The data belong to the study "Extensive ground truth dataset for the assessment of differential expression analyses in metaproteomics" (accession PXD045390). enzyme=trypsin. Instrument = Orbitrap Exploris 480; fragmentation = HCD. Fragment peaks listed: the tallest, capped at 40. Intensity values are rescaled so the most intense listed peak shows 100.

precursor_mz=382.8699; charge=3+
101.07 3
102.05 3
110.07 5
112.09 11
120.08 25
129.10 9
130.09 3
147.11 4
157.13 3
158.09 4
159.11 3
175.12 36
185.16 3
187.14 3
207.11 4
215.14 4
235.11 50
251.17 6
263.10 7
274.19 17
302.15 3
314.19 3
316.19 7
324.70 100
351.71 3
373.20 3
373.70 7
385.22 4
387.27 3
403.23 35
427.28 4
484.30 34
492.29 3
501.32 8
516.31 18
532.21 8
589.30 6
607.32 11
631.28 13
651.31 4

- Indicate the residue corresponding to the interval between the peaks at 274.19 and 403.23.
  The spacing comes out at 129.04. That corresponds to glutamate (E), residue mass 129.04.

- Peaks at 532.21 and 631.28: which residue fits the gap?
  The two peaks differ by 99.07; this matches valine (V), residue mass 99.07.

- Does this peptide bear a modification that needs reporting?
  Yes, it carries carbamidomethylation on C1.

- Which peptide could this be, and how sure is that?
  C[Carbamidomethyl]KAGDVIEVR
Confidence in the match: 0.99

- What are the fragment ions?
  imm E at 102.05 | imm R-17 at 112.09 | y1-17 at 158.09 | y1 at 175.12 | y2 at 274.19 | y3-18 at 385.22 | y3 at 403.23 | y4 at 516.31 | b5 at 532.21 | b6 at 631.28

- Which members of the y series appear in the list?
  y1, y2, y3 and y4.

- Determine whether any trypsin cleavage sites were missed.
  Missed cleavage count: 1; located after K2.